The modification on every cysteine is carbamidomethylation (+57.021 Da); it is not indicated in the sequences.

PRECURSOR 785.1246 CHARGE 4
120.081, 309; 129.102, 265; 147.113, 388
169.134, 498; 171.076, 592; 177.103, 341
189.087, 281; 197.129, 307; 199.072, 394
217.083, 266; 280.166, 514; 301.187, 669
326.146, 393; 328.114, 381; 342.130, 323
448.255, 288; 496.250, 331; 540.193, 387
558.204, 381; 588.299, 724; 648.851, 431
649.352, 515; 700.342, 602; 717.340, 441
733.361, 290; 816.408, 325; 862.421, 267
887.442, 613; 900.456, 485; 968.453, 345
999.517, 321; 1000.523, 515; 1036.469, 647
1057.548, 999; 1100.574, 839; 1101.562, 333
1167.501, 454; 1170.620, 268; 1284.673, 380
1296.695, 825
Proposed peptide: ESEETMVLEAHDAQGDVPVTVTVHDFPGK (fairly confident)
PTMs: none; Precursor mass error: +1.1 ppm; Explained intensity: 43%; Backbone bonds with an ion: 9 of 28
Ions assigned: 147.113 y1, 301.187 y3, 448.255 y4, 700.342 y6, 900.456 y8, 999.517 y9, 1100.574 y10, 1296.695 y12, 648.851 y12++, 217.083 b2, 129.102 y1-H2O, 199.072 b2-H2O, 328.114 b3-H2O, 558.204 b5-H2O, 189.087 a2, 120.081 imm. F, 649.352 y12++ M+1

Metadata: The sample analysed here came from Homo sapiens. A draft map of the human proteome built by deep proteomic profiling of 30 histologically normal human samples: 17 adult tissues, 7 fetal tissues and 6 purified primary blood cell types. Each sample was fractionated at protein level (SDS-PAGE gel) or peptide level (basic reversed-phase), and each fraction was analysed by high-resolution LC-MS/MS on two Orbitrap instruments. Conditions of this sample: clinical group: histologically normal; time: adult; material: gallbladder; extract: basic reversed-phase peptide fractionation; method: basic reversed-phase fractionation, LTQ Orbitrap Elite; fraction: 03. Precursors were fragmented using HCD.